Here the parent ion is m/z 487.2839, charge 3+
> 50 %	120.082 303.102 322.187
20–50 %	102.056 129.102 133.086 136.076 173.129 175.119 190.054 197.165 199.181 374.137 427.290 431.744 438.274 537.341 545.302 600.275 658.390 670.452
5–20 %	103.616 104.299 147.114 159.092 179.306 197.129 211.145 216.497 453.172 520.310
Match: NPLLVPLLYDFR
Confidence: 0.90
Molecular formula: C71H110N16O17
Calculated monoisotopic mass: 1458.8235 Da
Intensity explained: 36%
Bonds covered: 5 of 11
Source protein: Histone-lysine N-methyltransferase SETDB1 (Setdb1, O88974)
Protein positions: 615-626
Organism: Mus musculus
Precursor neutral mass: 1458.830 Da
Peak labels:
ion	m/z
imm(F)	120.08
imm(Y)	136.08
y_1	175.12
y_2	322.19
b_4	438.27
b_5-NH3	520.31
b_5	537.34
y_4	600.28

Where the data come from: The sample was obtained from Mus musculus. Digestion was done with trypsin. The peptide ions were fragmented by HCD; the mass spectrometer was Q Exactive Plus.